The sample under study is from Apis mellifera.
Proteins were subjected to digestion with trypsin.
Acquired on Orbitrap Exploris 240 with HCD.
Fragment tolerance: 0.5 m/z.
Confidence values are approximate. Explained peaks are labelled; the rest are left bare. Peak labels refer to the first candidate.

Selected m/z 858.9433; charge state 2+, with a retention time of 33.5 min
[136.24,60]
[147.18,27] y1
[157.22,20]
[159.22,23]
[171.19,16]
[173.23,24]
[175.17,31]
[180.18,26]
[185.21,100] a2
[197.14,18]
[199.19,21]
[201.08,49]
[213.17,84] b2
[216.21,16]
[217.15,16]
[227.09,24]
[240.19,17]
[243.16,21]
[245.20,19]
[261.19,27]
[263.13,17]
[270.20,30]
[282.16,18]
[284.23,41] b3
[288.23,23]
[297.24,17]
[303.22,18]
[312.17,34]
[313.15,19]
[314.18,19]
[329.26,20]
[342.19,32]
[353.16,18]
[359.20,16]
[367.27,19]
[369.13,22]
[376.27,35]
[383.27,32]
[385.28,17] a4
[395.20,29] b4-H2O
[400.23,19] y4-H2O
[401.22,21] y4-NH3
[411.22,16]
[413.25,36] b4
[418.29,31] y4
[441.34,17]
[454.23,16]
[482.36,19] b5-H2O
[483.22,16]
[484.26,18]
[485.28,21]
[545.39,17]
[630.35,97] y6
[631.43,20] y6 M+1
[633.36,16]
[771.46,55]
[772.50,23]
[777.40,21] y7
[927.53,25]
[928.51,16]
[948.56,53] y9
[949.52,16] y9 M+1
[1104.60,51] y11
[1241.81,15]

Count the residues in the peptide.
It contains 17 residues.

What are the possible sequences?
VIAESIGVGNFPDEAAK [firm, 99%]

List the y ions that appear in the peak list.
y1, y4, y6, y7, y9 and y11.

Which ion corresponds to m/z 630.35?
The annotation at m/z 630.35 is y6, which stands for the last 6 residues (PDEAAK), charge 1+.

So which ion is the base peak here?
m/z 185.21 is identified as a2, representing the first 2 residues (VI), charge 1+, minus CO.